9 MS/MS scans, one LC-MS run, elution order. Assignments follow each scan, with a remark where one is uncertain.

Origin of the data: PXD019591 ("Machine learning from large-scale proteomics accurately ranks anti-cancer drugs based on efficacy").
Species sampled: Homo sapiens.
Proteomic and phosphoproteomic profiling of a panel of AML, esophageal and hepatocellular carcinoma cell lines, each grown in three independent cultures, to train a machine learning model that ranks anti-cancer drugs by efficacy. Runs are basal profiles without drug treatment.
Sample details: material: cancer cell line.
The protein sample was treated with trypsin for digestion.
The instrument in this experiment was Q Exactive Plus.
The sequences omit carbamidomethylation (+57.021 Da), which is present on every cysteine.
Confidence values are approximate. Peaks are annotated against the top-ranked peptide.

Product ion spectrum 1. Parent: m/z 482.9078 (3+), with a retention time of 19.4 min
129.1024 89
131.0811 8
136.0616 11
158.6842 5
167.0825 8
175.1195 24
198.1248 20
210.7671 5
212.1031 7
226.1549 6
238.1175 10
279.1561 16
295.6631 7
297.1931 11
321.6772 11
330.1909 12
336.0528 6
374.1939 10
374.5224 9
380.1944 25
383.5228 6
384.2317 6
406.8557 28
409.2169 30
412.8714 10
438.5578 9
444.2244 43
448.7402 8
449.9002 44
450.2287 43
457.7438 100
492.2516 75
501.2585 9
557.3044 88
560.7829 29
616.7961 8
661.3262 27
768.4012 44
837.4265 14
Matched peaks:
m/z 175.1195: y1 +R
m/z 557.3044: y5
m/z 279.1561: y5++
m/z 768.4012: y7 +PN
m/z 837.4265: y8-H3PO4
m/z 198.1248: b2-H2O
m/z 297.1931: internal-PAK
Suggested sequence: KSPAKS(ph)PNPSTPR - 60%; KS(ph)PAKSPNPSTPR - 30%

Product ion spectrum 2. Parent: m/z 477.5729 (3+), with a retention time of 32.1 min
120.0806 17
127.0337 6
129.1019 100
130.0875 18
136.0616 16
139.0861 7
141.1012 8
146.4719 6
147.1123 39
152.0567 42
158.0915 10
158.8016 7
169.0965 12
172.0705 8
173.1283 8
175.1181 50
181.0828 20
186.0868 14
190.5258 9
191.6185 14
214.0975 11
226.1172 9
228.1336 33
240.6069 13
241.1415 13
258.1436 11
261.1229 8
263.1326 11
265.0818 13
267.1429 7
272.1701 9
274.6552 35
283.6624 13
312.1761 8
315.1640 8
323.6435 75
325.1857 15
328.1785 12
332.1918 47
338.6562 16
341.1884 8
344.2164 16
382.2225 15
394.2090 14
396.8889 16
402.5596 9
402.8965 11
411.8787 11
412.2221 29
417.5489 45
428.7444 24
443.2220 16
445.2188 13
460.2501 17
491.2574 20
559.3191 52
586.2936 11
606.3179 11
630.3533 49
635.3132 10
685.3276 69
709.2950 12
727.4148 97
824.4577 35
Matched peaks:
m/z 147.1123: y1 +K
m/z 332.1918: y3 +GQ
m/z 460.2501: y4 +Q
m/z 559.3191: y5 +V
m/z 630.3533: y6 +A
m/z 727.4148: y7 +P
m/z 824.4577: y8 +P
m/z 228.1336: b2 +VQ
m/z 129.1019: y1-H2O
m/z 130.0875: y1-NH3
m/z 258.1436: y2-NH3
m/z 315.1640: y3-NH3
m/z 443.2220: y4-NH3
m/z 412.2221: b4-H3PO4
m/z 606.3179: b6-H3PO4
Suggested sequence: VQTT(ph)PPPAVQGQK - 55%; VQT(ph)TPPPAVQGQK - 40%

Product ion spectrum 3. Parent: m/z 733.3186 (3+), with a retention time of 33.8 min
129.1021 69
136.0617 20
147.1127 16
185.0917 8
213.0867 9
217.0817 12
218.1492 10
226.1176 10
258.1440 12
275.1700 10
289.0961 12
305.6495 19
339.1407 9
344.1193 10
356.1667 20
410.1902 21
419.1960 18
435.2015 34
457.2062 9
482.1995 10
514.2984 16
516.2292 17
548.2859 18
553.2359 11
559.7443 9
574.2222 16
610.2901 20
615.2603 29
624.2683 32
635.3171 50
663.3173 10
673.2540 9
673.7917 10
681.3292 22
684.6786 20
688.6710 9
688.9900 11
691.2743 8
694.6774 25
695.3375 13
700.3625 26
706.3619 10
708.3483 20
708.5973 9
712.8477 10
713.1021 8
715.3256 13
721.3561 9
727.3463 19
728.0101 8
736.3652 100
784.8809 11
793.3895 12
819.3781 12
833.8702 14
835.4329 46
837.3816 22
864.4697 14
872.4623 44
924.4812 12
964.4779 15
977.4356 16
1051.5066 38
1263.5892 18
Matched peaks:
m/z 147.1127: y1 +K
m/z 275.1700: y2 +Q
m/z 435.2015: y3 +C
m/z 548.2859: y4 +L
m/z 635.3171: y5 +S
m/z 736.3652: y6 +T
m/z 835.4329: y7 +V
m/z 964.4779: y8 +E
m/z 1051.5066: y9 +S
m/z 1263.5892: y11 +PD
m/z 610.2901: b6
m/z 305.6495: b6++
m/z 681.3292: b7 +A
m/z 574.2222: b11++
m/z 129.1021: y1-H2O
m/z 258.1440: y2-NH3
m/z 663.3173: b7-H2O
m/z 837.3816: b9-H3PO4
m/z 419.1960: b9-H3PO4++
m/z 673.2540: b13-H2O++
m/z 977.4356: b19-H3PO4++
m/z 185.0917: internal-PD-CO
m/z 213.0867: internal-PD
m/z 217.0817: internal-SE
m/z 289.0961: internal-CQ
Suggested sequence: KSEAGHASS(ph)PDSEVTSLCQK - 85%; KSEAGHAS(ph)SPDSEVTSLCQK - 15%
Formula: C85H141N26O38PS
Precursor mass error: -0.9 ppm
Intensity explained: 52%
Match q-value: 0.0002

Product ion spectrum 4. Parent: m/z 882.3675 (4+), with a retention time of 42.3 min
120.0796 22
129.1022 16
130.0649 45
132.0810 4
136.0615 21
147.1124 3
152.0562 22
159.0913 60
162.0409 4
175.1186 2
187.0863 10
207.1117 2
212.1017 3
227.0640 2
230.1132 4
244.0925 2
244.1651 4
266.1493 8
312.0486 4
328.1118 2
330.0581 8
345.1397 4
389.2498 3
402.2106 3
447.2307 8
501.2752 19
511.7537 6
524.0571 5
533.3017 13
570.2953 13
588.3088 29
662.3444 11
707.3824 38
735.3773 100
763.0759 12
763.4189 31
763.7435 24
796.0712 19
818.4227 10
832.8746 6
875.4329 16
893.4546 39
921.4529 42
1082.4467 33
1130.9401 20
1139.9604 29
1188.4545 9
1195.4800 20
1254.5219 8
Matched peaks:
m/z 147.1124: y1 +K
m/z 389.2498: y3 +NK
m/z 533.3017: y5 +GS
m/z 662.3444: y6 +E
m/z 402.2106: b4
m/z 501.2752: b5 +V
m/z 588.3088: b6 +S
m/z 735.3773: b7 +F
m/z 921.4529: b8 +W
m/z 511.7537: b9++ +T
m/z 129.1022: y1-H2O
m/z 1082.4467: y19-H3PO4++
m/z 1139.9604: y20-H3PO4++
m/z 1254.5219: y22-H3PO4++
m/z 570.2953: b6-H2O
m/z 707.3824: a7
m/z 893.4546: a8
m/z 212.1017: internal-TQ-H2O
m/z 230.1132: internal-TQ
m/z 244.0925: internal-QD
m/z 345.1397: internal-TQD
m/z 120.0796: immonium F
m/z 159.0913: immonium W
Suggested sequence: RSTGVSFWTQDSDENEQEQQS(ph)DTEEGSNKK - 45%; RSTGVSFWTQDS(ph)DENEQEQQSDTEEGSNKK - 25%; RSTGVSFWTQDSDENEQEQQSDT(ph)EEGSNKK - 20%

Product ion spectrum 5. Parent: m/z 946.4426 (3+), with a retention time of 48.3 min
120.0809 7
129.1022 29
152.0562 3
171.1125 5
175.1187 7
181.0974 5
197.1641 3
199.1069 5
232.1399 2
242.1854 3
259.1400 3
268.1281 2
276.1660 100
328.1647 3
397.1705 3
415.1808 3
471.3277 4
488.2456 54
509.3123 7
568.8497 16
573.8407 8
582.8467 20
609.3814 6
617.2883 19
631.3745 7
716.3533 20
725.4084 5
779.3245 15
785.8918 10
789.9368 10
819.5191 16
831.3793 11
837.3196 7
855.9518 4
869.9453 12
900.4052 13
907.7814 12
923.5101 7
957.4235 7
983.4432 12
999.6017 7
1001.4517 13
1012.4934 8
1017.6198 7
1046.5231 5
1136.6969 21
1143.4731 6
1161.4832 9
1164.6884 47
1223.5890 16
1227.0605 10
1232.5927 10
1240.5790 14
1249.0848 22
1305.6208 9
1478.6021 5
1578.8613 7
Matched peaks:
m/z 175.1187: y1 +R
m/z 276.1660: y2 +T
m/z 488.2456: y4 +PD
m/z 617.2883: y5 +E
m/z 716.3533: y6 +V
m/z 831.3793: y7 +D
m/z 837.3196: y14++
m/z 242.1854: b2 +KL
m/z 609.3814: b6
m/z 819.5191: b8 +PL
m/z 1017.6198: b10 +PT
m/z 509.3123: b10++
m/z 1164.6884: b11 +F
m/z 582.8467: b11++
m/z 631.3745: b12++ +P
m/z 725.4084: b14++ +TS
m/z 1578.8613: b15 +E
m/z 789.9368: b15++
m/z 869.9453: b16++ +C
m/z 259.1400: y2-NH3
m/z 900.4052: y8-H3PO4
m/z 1001.4517: y9-H3PO4
m/z 1161.4832: y10-H3PO4
m/z 1478.6021: y13-H3PO4
m/z 999.6017: b10-H2O
m/z 573.8407: b11-H2O++
m/z 1012.4934: b19-H3PO4++
m/z 1232.5927: b23-H3PO4++
m/z 1136.6969: a11
m/z 171.1125: internal-LG
m/z 181.0974: internal-PT-H2O
m/z 199.1069: internal-PT
m/z 415.1808: internal-PTSE
m/z 120.0809: immonium F
Suggested sequence: KLGPGRPLPTFPTSECTS(ph)DVEPDTR - 98%
Formula: C118H190N33O44PS
Precursor mass error: -1.5 ppm
Intensity explained: 70%

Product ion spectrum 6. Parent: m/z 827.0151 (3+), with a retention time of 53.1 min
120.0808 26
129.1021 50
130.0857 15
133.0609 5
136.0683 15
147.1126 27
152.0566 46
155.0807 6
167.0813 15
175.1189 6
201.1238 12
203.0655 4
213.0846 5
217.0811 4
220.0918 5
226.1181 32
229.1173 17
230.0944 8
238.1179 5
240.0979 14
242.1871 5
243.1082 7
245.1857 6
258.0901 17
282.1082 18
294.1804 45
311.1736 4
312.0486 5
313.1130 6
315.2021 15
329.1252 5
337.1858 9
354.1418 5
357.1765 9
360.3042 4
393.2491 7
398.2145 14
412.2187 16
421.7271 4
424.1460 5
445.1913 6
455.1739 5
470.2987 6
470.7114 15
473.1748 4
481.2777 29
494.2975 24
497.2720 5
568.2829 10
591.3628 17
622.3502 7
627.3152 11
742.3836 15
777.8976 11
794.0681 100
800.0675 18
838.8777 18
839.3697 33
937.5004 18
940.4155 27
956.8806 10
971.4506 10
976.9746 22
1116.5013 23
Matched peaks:
m/z 147.1126: y1 +K
m/z 294.1804: y2 +F
m/z 393.2491: y3 +V
m/z 494.2975: y4 +T
m/z 622.3502: y5 +Q
m/z 937.5004: y8 +SDL
m/z 229.1173: b2 +VE
m/z 357.1765: b3 +Q
m/z 129.1021: y1-H2O
m/z 130.0857: y1-NH3
m/z 568.2829: y10-H3PO4++
m/z 201.1238: a2
m/z 329.1252: internal-PCA
m/z 445.1913: internal-ESDL
m/z 120.0808: immonium F
Suggested sequence: VEQNSEPCAGSSS(ph)ESDLQTVFK - 50%; VEQNSEPCAGSS(ph)SESDLQTVFK - 15%; VEQNSEPCAGS(ph)SSESDLQTVFK - 10%; VEQNS(ph)EPCAGSSSESDLQTVFK - 10%; none of these - 15%

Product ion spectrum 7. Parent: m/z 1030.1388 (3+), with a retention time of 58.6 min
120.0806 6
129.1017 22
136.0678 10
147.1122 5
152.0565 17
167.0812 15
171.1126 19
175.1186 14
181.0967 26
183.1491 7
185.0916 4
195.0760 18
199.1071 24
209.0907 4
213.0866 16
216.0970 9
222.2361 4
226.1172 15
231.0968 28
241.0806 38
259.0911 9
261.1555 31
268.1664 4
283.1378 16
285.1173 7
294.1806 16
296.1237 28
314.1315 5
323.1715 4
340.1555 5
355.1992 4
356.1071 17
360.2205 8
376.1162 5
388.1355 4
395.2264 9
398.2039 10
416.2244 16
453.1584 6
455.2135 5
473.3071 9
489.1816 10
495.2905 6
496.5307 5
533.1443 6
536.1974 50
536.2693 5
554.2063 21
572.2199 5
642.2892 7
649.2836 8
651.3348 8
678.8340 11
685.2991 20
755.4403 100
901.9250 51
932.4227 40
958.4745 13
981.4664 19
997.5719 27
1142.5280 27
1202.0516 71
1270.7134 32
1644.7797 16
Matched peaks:
m/z 147.1122: y1 +K
m/z 261.1555: y2 +N
m/z 360.2205: y3 +V
m/z 473.3071: y4 +L
m/z 755.4403: y7 +PGQ
m/z 997.5719: y9 +NK
m/z 1270.7134: y12 +SSV
m/z 1644.7797: y14 +MY(ph)
m/z 901.9250: y16++ +SA
m/z 958.4745: y17++ +I
m/z 259.0911: b2 +EE
m/z 572.2199: b5 +DPT
m/z 685.2991: b6 +L
m/z 129.1017: y1-H2O
m/z 241.0806: b2-H2O
m/z 356.1071: b3-H2O
m/z 453.1584: b4-H2O
m/z 554.2063: b5-H2O
m/z 231.0968: a2
m/z 171.1126: internal-PT-CO
m/z 181.0967: internal-PT-H2O
m/z 185.0916: internal-DP-CO
m/z 199.1071: internal-PT
m/z 213.0866: internal-DP
m/z 283.1378: internal-PGQ
m/z 296.1237: internal-DPT-H2O
m/z 314.1315: internal-DPT
m/z 388.1355: internal-EEE
m/z 489.1816: internal-TEEE
m/z 495.2905: internal-PGQLV
m/z 533.1443: internal-SAMY(ph)
Suggested sequence: EEDPTLTEEEISAMY(ph)SSVNKPGQLVNK - 95%
Formula: C128H207N32O52PS
Precursor mass error: -1.6 ppm
Intensity explained: 58%
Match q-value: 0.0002

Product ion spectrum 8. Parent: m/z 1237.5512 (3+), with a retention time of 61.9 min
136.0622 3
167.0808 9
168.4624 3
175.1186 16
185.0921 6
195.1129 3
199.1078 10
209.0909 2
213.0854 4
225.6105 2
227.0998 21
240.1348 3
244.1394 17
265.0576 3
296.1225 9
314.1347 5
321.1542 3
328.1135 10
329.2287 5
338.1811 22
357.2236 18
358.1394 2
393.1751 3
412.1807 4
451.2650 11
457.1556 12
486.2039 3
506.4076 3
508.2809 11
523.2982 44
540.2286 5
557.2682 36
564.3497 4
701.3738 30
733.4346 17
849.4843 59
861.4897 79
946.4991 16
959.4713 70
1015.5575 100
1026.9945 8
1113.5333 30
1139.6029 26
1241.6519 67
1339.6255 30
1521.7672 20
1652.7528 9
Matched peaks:
m/z 175.1186: y1 +R
m/z 338.1811: y2 +Y
m/z 451.2650: y3 +I
m/z 564.3497: y4 +L
m/z 849.4843: y7 +PST
m/z 1113.5333: y9 +PS(ph)
m/z 557.2682: y9++
m/z 1339.6255: y11 +PE
m/z 1652.7528: y14 +PSE
m/z 244.1394: b2 +SR
m/z 357.2236: b3 +I
m/z 959.4713: b8
m/z 321.1542: y2-NH3
m/z 1015.5575: y9-H3PO4
m/z 508.2809: y9-H3PO4++
m/z 1241.6519: y11-H3PO4
m/z 523.2982: b5-H3PO4
m/z 733.4346: b7-H3PO4
m/z 861.4897: b8-H3PO4
m/z 329.2287: a3
m/z 167.0808: internal-PS-H2O
m/z 185.0921: internal-PS
m/z 199.1078: internal-TP
m/z 209.0909: internal-PE-H2O
m/z 213.0854: internal-PD
m/z 227.0998: internal-PE
m/z 265.0576: internal-PS(ph)
m/z 296.1225: internal-TPD-H2O
m/z 314.1347: internal-TPD
m/z 328.1135: internal-PDD
m/z 358.1394: internal-PEM
m/z 457.1556: internal-PDDE
m/z 486.2039: internal-QPEM
m/z 540.2286: internal-PSEPE
Suggested sequence: SRIPS(ph)PLQPEMQGTPDDEPSEPEPS(ph)PSTLIYR - 90%
Formula: C153H242N40O61P2S
Precursor mass error: +1.6 ppm
Intensity explained: 86%
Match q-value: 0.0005

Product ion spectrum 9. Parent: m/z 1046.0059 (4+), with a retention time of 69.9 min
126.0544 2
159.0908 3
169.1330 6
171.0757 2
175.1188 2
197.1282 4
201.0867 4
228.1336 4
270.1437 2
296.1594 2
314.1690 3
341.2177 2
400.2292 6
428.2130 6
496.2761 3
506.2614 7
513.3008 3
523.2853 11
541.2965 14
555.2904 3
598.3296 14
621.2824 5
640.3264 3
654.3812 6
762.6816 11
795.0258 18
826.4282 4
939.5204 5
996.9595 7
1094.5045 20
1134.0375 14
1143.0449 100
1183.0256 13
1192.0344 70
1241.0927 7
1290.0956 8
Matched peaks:
m/z 175.1188: y1 +R
m/z 400.2292: y3 +PQ
m/z 598.3296: y5 +PT
m/z 762.6816: y20+++
m/z 1192.0344: y21++ +P
m/z 795.0258: y21+++
m/z 1290.0956: y23++ +PV
m/z 201.0867: b2 +EA
m/z 314.1690: b3 +L
m/z 428.2130: b4 +N
m/z 541.2965: b5 +I
m/z 654.3812: b6 +I
m/z 826.4282: b8 +GD
m/z 939.5204: b9 +I
m/z 1143.0449: y21-H3PO4++
m/z 1183.0256: y21-H2O++
m/z 296.1594: b3-H2O
m/z 523.2853: b5-H2O
m/z 513.3008: a5
m/z 169.1330: internal-PV-CO
m/z 197.1282: internal-PV
m/z 228.1336: internal-LN
m/z 341.2177: internal-LNI
m/z 506.2614: internal-PPPVD
m/z 621.2824: internal-PPPVDD
m/z 159.0908: immonium W
Suggested sequence: EALNIIGDISTSTVSTPVPPPVDDTWLQSASSHS(ph)PTPQR - 50%; EALNIIGDISTSTVSTPVPPPVDDTWLQSASS(ph)HSPTPQR - 15%; EALNIIGDISTSTVSTPVPPPVDDTWLQSAS(ph)SHSPTPQR - 10%; EALNIIGDISTSTVSTPVPPPVDDTWLQS(ph)ASSHSPTPQR - 10%; none of these - 15%